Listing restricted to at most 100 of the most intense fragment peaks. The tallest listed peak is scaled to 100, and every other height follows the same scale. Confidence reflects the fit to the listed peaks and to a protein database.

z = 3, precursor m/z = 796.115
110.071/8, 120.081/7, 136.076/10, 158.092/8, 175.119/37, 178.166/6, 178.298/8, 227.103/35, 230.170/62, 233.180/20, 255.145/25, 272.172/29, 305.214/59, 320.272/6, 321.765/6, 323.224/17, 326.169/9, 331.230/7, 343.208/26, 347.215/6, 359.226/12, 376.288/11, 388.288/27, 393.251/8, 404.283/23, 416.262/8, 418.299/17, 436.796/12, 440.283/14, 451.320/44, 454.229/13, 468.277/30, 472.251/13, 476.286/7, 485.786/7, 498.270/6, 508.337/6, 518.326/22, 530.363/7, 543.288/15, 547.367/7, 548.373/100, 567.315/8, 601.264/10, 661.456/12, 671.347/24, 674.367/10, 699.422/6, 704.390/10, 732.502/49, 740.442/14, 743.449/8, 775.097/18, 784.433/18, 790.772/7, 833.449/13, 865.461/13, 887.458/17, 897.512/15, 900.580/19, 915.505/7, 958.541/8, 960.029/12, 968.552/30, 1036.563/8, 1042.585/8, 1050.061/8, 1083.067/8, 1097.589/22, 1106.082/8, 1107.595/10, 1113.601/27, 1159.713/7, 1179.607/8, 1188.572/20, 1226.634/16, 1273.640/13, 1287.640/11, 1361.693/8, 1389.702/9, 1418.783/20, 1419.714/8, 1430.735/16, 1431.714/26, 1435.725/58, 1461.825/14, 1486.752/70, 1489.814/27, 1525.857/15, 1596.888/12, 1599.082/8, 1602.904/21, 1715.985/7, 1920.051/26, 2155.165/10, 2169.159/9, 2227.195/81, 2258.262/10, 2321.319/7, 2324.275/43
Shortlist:
1. [+304.2071]-YK[+304.2071]PYEEALLQAEAPR (confidence 99%)
Formula: C97[13C]14H174N22[15N]4O31
Theoretical neutral mass: 2385.3189 Da
Share of listed intensity explained: 33%
Backbone bonds with an ion: 14 of 14
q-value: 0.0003
Residues whose order the peaks leave open: none
Fragment ions: 175.119 [y1]; 272.172 [y2]; 343.208 [y3]; 472.251 [y4]; 543.288 [y5]; 671.347 [y6]; 784.433 [y7]; 897.512 [y8]; 968.552 [y9]; 1097.589 [y10]; 1226.634 [y11]; 1389.702 [y12]; 1486.752 [y13]; 960.029 [y14++]; 468.277 [b1]; 900.580 [b2]; 1418.783 [b6]; 1489.814 [b7]; 1602.904 [b8]; 1715.985 [b9]; 158.092 [y1-NH3]; 255.145 [y2-NH3]; 440.283 [a1]; 1461.825 [a7]; 136.076 [Imm-Y]; 305.214 [whole tag]

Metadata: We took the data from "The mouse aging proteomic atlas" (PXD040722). Sample origin: Mus musculus. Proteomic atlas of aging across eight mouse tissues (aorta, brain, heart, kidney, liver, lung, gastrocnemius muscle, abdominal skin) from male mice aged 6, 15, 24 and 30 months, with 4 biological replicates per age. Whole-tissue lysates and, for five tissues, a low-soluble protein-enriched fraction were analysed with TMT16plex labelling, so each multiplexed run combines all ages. Recorded for this sample: strain: C57BL/6J; genotype: wild type; mixed in run: ages 6, 15, 24 and 30 months. Protease used: trypsin. The instrument used was Orbitrap Fusion Lumos.